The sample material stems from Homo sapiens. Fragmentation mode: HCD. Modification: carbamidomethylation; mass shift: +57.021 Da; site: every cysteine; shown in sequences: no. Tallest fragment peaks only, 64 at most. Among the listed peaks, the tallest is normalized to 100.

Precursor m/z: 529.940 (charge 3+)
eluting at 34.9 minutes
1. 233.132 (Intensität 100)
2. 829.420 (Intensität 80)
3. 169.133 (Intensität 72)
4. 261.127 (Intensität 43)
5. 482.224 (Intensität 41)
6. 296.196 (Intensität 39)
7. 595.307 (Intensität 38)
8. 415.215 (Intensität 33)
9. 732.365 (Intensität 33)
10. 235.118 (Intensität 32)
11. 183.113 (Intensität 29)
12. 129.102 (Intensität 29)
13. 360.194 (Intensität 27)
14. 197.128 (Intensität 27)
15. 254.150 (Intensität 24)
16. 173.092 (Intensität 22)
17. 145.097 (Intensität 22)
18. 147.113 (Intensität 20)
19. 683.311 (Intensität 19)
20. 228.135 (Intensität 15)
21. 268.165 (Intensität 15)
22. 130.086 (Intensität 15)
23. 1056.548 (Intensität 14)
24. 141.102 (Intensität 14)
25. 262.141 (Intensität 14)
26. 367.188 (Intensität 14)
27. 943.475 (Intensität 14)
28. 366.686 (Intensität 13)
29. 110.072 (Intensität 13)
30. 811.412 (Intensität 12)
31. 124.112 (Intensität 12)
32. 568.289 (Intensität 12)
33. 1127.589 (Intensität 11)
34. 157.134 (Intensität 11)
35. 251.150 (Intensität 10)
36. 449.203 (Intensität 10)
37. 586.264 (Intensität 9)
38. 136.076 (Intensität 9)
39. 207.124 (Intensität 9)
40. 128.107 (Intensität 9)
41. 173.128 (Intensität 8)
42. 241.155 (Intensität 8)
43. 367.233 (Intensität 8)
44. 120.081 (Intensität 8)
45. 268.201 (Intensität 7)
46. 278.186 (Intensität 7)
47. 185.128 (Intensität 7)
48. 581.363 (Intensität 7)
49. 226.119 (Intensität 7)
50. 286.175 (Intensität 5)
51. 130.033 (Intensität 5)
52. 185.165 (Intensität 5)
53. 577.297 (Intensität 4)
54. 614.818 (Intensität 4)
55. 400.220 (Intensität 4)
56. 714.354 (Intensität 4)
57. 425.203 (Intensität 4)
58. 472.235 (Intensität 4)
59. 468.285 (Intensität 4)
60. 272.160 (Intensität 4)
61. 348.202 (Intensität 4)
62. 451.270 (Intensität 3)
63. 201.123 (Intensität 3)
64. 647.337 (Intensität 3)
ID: M(+15.99)LVTALNPHIGYDK
Probability correct: 0.90
Elemental formula: C71H114N18O21S
Calculated mass: 1586.8127 Da
Bonds covered: 12 of 13
Protein: Fumarate hydratase, mitochondrial (FH, P07954)
Residues: 454-467
Neutral mass: 1586.798 Da
Order taken from the database: M1-L2
Peak identities:
1. 233.132 (Intensität 100) "a2"
2. 829.420 (Intensität 80) "y7"
3. 169.133 (Intensität 72) "unassigned"
4. 261.127 (Intensität 43) "b2"
5. 482.224 (Intensität 41) "y4"
6. 296.196 (Intensität 39) "b3-64"
7. 595.307 (Intensität 38) "y5"
8. 415.215 (Intensität 33) "y7^2"
9. 732.365 (Intensität 33) "y6"
10. 235.118 (Intensität 32) "int(PH)"
11. 183.113 (Intensität 29) "int(VT-18)"
12. 129.102 (Intensität 29) "y1-18"
13. 360.194 (Intensität 27) "b3"
14. 197.128 (Intensität 27) "b2-64"
15. 254.150 (Intensität 24) "int(VTA-18)"
16. 173.092 (Intensität 22) "int(TA)"
17. 145.097 (Intensität 22) "int(TA-28)"
18. 147.113 (Intensität 20) "y1"
19. 683.311 (Intensität 19) "int(PHIGYD)"
20. 228.135 (Intensität 15) "int(LN)"
21. 268.165 (Intensität 15) "int(TAL-18)"
22. 130.086 (Intensität 15) "y1-17"
23. 1056.548 (Intensität 14) "y9"
24. 141.102 (Intensität 14) "unassigned"
25. 262.141 (Intensität 14) "y2"
26. 367.188 (Intensität 14) "unassigned"
27. 943.475 (Intensität 14) "unassigned"
28. 366.686 (Intensität 13) "y6^2"
29. 110.072 (Intensität 13) "imm(H)"
30. 811.412 (Intensität 12) "y7-18"
31. 124.112 (Intensität 12) "unassigned"
32. 568.289 (Intensität 12) "int(PHIGY)"
33. 1127.589 (Intensität 11) "y10"
34. 157.134 (Intensität 11) "int(AL-28)"
35. 251.150 (Intensität 10) "int(HI)"
36. 449.203 (Intensität 10) "int(IGYD)"
37. 586.264 (Intensität 9) "unassigned"
38. 136.076 (Intensität 9) "imm(Y)"
39. 207.124 (Intensität 9) "int(PH-28)"
40. 128.107 (Intensität 9) "unassigned"
41. 173.128 (Intensität 8) "int(VT-28)"
42. 241.155 (Intensität 8) "unassigned"
43. 367.233 (Intensität 8) "unassigned"
44. 120.081 (Intensität 8) "unassigned"
45. 268.201 (Intensität 7) "unassigned"
46. 278.186 (Intensität 7) "unassigned"
47. 185.128 (Intensität 7) "int(AL)"
48. 581.363 (Intensität 7) "b6-64"
49. 226.119 (Intensität 7) "unassigned"
50. 286.175 (Intensität 5) "int(TAL)"
51. 130.033 (Intensität 5) "unassigned"
52. 185.165 (Intensität 5) "unassigned"
53. 577.297 (Intensität 4) "y5-18"
54. 614.818 (Intensität 4) "y11^2"
55. 400.220 (Intensität 4) "int(TALN)"
56. 714.354 (Intensität 4) "y6-18"
57. 425.203 (Intensität 4) "y3"
58. 472.235 (Intensität 4) "y8^2"
59. 468.285 (Intensität 4) "b5-64"
60. 272.160 (Intensität 4) "int(VTA)"
61. 348.202 (Intensität 4) "int(PHI)"
62. 451.270 (Intensität 3) "unassigned"
63. 201.123 (Intensität 3) "int(VT)"
64. 647.337 (Intensität 3) "unassigned"